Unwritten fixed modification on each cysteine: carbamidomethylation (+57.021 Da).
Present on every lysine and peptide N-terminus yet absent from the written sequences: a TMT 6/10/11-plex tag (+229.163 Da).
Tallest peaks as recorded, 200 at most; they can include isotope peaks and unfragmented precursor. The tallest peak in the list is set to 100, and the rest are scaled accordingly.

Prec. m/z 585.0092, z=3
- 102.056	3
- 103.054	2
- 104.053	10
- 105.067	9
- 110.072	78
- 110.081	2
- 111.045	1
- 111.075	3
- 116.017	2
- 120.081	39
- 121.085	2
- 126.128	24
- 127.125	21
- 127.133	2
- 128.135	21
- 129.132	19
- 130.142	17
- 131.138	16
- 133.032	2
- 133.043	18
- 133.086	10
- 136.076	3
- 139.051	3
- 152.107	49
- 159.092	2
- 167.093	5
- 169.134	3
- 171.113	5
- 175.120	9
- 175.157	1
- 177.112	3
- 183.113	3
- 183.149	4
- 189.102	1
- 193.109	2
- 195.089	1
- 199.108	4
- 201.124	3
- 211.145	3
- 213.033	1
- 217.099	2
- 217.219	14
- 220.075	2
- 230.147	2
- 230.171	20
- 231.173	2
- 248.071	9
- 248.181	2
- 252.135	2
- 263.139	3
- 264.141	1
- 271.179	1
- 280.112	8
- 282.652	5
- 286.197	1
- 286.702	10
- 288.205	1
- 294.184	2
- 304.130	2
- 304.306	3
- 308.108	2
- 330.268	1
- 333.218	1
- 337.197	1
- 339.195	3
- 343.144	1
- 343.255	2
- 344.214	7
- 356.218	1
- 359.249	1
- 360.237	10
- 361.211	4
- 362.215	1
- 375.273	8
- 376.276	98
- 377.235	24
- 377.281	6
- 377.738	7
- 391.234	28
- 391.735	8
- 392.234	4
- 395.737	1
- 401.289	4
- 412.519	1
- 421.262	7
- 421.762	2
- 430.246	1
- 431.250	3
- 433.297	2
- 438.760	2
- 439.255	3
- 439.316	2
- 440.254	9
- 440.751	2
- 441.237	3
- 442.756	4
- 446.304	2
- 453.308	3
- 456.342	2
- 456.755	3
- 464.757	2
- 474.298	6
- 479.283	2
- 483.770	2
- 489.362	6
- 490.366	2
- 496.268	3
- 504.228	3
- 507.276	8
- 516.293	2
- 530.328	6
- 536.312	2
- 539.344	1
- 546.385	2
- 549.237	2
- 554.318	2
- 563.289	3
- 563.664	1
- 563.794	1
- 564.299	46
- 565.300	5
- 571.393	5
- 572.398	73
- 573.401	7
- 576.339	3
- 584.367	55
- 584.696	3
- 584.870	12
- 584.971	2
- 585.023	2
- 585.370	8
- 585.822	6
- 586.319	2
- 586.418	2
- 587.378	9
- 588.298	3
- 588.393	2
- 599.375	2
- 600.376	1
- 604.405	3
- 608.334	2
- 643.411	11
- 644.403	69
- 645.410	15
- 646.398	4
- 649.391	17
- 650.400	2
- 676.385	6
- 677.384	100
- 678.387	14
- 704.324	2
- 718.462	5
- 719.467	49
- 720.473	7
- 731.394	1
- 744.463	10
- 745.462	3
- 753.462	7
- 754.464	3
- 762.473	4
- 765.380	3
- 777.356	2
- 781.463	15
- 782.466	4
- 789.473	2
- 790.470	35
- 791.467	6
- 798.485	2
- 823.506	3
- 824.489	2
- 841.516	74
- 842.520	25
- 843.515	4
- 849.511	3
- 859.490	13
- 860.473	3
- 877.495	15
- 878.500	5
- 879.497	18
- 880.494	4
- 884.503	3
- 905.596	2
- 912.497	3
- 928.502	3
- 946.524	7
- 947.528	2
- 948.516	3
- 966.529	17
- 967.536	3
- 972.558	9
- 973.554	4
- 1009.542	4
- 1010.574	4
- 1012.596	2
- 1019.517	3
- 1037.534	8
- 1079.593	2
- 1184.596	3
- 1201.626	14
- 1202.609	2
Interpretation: MLLGHMPTIELLR
Posterior probability: 0.99
Modified residues: only the fixed ones
Monoisotopic mass: 1751.9993 Da
Mass error: +3.7 ppm
Matched intensity: 35%
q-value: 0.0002
Observed mass: 1752.006 Da
Residues the ladder does not order: none
Matched peaks:
110.072	H immonium
841.516	y7+
644.403	b4+
391.234	b5++
842.520	y7+ isotope
126.128	reporter
128.135	reporter
127.125	reporter
230.171	cleaved tag
129.132	reporter
130.142	reporter
131.138	reporter
645.410	b4+ isotope
781.463	b5+
643.411	y5+
744.463	y6+
104.053	M immonium
587.378	b3+
972.558	y8+
175.120	y1+
391.735	b5++ isotope
753.462	a5+
421.262	y7++
530.328	y4+
474.298	b2+
361.211	b1+
1009.542	b7+
401.289	y3+
973.554	y8+ isotope
782.466	b5+ isotope
392.234	b5++ 2nd isotope
912.497	b6+
745.462	y6+ isotope
441.237	internal PTIE
111.075	H immonium isotope
823.506	y7-H2O+
496.268	b7-H2O++
456.755	b6++
102.056	E immonium
754.464	a5+ isotope
884.503	a6+
554.318	internal PTIEL
824.489	y7-NH3+
421.762	y7++ isotope
231.173	cleaved tag isotope
127.133	reporter
446.304	a2+
362.215	b1+ isotope
288.205	y2+
333.218	a1+
271.179	y2-NH3+
356.218	internal IEL

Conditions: Taxonomy: Rattus norvegicus. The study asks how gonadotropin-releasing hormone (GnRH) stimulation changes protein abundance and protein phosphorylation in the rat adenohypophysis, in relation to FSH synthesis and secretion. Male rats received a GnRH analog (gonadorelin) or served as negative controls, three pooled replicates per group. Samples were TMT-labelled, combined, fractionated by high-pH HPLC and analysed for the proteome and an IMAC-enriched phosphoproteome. The sample: material: adenohypophysis; multiplexed conditions: negative control and GnRH (gonadorelin) treated. Proteolysis: trypsin. Instrument = Q Exactive HF; fragmentation = HCD.